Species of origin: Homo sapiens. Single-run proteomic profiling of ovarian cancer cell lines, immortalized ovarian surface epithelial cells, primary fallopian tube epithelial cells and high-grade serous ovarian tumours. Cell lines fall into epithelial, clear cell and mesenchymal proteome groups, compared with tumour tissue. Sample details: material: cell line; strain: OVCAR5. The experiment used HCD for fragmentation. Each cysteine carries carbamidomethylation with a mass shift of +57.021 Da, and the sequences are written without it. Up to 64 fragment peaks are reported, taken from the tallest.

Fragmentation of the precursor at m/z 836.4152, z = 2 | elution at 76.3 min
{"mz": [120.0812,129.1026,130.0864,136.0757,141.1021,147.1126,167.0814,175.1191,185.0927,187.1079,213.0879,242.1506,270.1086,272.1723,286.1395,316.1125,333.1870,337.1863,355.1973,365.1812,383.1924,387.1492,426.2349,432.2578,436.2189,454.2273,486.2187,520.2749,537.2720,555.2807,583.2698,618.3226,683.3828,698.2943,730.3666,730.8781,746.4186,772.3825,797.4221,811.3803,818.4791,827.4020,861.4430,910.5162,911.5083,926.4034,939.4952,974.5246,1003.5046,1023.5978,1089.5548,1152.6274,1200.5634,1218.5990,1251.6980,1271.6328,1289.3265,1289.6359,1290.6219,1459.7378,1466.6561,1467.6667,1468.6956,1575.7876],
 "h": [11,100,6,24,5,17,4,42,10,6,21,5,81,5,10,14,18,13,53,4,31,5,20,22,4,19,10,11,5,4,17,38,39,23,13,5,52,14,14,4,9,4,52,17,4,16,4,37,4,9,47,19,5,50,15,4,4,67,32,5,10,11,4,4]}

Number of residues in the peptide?
Peptide length = 16 residues.

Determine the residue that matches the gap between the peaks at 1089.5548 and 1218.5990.
For a gap of 129.0442, the match is glutamate (E), with residue mass 129.0426.

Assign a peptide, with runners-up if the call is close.
PDGLAEDIDKGEVSAR (99%)

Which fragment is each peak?
270.11 b3
1289.64 y12
355.20 a4
746.42 y7
861.44 y8
1218.60 y11
1089.55 y10
175.12 y1
618.32 y6
974.52 y9
383.19 b4
698.29 b7
432.26 y4
213.09 b2
426.23 a5
454.23 b5
333.19 y3
583.27 b6
926.40 b9
316.11 AED internal
730.37 y14++
185.09 a2
286.14 DGL internal
187.11 VS internal
242.15 GLA internal
1459.74 y14
1200.56 y11-H2O
827.40 precursor-H2O++
365.18 b4-H2O
436.22 b5-H2O
555.28 a6
1271.63 y12-H2O
811.38 b8

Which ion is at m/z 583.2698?
The peak at m/z 583.2698 is the ion b6, which here means the first 6 residues (PDGLAE), charge 1+.

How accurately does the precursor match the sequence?
With a calculated m/z of 836.4128, the error comes to +2.8 ppm.

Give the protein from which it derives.
Elongation factor 2 (EEF2, P13639), residues 610 to 625.